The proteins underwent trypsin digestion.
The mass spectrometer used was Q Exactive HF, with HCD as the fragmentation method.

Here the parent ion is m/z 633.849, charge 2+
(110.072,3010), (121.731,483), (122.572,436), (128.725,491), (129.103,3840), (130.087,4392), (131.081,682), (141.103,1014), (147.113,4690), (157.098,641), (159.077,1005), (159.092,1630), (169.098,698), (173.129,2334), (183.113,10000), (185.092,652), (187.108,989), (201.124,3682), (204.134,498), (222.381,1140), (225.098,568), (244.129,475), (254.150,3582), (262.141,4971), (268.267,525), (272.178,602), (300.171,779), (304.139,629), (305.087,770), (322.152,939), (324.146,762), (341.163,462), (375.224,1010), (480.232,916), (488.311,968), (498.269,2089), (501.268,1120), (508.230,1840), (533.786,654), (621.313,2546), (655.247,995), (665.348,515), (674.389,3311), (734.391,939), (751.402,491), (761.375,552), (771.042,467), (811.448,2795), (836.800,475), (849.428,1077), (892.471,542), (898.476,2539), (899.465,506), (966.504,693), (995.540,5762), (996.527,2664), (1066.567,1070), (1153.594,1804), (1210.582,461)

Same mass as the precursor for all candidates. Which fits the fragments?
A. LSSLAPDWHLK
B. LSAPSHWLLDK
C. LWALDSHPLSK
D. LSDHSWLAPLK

Answer: B

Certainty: 99%
Matched peaks: 110.072 (imm(H)), 129.103 (y(1)-H2O), 130.087 (y(1)-NH3), 131.081 (internal-SA-CO), 141.103 (internal-AP-CO), 147.113 (y(1)), 157.098 (internal-PS-CO), 159.077 (internal-SA), 159.092 (imm(W)), 169.098 (internal-AP), 173.129 (a(2)), 183.113 (b(2)-H2O), 185.092 (internal-PS), 201.124 (b(2)), 225.098 (internal-SH), 244.129 (y(2)-H2O), 254.150 (b(3)-H2O), 262.141 (y(2)), 272.178 (internal-WL-CO), 300.171 (internal-WL), 304.139 (internal-PSH-H2O), 322.152 (internal-PSH), 324.146 (internal-HW), 375.224 (y(3)), 488.311 (y(4)), 498.269 (y(8)²⁺), 508.230 (internal-PSHW), 533.786 (y(9)²⁺), 621.313 (internal-PSHWL), 674.389 (y(5)), 761.375 (b(7)-H2O), 811.448 (y(6)), 892.471 (b(8)), 898.476 (y(7)), 995.540 (y(8)), 1066.567 (y(9)), 1153.594 (y(10))